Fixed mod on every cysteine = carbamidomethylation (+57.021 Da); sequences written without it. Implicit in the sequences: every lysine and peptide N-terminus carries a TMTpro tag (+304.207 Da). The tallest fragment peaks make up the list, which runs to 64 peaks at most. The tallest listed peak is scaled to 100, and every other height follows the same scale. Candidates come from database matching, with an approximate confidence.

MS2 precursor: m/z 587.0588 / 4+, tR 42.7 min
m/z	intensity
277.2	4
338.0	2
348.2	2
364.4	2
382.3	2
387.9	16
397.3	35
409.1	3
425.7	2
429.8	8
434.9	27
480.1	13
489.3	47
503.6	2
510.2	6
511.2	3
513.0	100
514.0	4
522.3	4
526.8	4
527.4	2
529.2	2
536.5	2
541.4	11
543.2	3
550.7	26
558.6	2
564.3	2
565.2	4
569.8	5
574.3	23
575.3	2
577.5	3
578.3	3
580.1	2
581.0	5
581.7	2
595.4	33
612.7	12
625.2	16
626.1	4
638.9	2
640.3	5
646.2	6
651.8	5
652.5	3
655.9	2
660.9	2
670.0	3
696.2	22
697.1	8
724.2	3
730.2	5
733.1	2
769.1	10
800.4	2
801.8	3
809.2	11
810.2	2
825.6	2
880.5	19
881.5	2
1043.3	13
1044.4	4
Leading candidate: RHEMPPHIYAIADTAYR (prob. 0.99)
Modifications: only the fixed ones | Molecular formula: C99[13C]7H162N28[15N]2O28S | Calculated mass: 2344.2071 Da | Mass error: -0.4 ppm | Intensity explained: 70% | Bond coverage: 10 of 16 | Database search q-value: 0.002 | Species: Homo sapiens | Neutral mass: 2344.206 Da
Annotated peaks: 513.0 = b10³⁺, 489.3 = b9³⁺, 595.4 = b7²⁺, 434.9 = b8³⁺, 550.7 = b11³⁺, 574.3 = b12³⁺, 696.2 = y6, 880.5 = y8, 625.2 = y5, 1043.3 = y9, 612.7 = b13³⁺, 809.2 = y7, 769.1 = b10²⁺, 429.8 = b4²⁺, 697.1 = y6 isotope, 510.2 = y4, 651.8 = b8²⁺, 626.1 = y5 isotope, 522.3 = y9²⁺, 1044.4 = y9 isotope, 409.1 = y3, 810.2 = y7 isotope, 825.6 = b11²⁺, 881.5 = y8 isotope, 338.0 = y2

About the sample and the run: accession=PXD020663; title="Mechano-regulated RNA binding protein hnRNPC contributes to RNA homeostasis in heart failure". Origin (species): Homo sapiens. Digestion enzyme: trypsin. Measured on Orbitrap Fusion Lumos (CID). MS2 resolution: low (0.5 m/z tolerance).